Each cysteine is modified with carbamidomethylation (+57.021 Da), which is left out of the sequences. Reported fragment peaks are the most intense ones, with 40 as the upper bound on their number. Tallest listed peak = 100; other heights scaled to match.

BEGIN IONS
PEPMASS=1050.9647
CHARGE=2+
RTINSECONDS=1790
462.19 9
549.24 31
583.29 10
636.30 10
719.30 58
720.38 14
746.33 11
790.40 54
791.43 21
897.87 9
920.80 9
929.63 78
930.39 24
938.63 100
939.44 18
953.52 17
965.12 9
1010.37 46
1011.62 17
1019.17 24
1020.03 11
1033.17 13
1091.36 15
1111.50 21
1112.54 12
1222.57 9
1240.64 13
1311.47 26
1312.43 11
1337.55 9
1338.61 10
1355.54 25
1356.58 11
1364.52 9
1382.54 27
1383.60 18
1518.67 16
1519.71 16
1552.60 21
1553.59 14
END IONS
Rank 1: D(-18.01)GAPLM(+15.99)YDETGYAGLSDTAR - 0.75
Explained peaks: [(462.19, "y4"), (549.24, "y5"), (583.29, "b6"), (719.30, "y7"), (720.38, "y7 iso1"), (746.33, "b7"), (790.40, "y8"), (791.43, "y8 iso1"), (929.63, "y17-18^2+"), (938.63, "y17^2+"), (953.52, "y9"), (1010.37, "y10"), (1091.36, "b10"), (1111.50, "y11"), (1112.54, "y11 iso1"), (1222.57, "y12-18"), (1240.64, "y12"), (1311.47, "b12"), (1312.43, "b12 iso1"), (1337.55, "y13-18"), (1338.61, "y13-17"), (1355.54, "y13"), (1356.58, "y13 iso1"), (1364.52, "b13-18"), (1382.54, "b13"), (1383.60, "b13 iso1"), (1518.67, "y14"), (1519.71, "y14 iso1"), (1552.60, "b15"), (1553.59, "b15 iso1")]

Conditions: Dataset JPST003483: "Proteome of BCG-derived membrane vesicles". Sampled organism(s): Mycobacterium tuberculosis variant bovis BCG. Vesicle proteins (10 µg) separated by 12% SDS-PAGE, Coomassie stained, 4 gel pieces per lane excised, reduced, alkylated, trypsin in-gel digested; nanoLC-MS/MS on Orbitrap Velos Pro with Advance UHPLC. Conditions of this sample: strain: BCG; material: membrane vesicles; extract: SDS-PAGE in-gel tryptic digest. Digest: trypsin. Acquired on LTQ Orbitrap Velos Pro. MS2 resolution: low (0.5 m/z tolerance).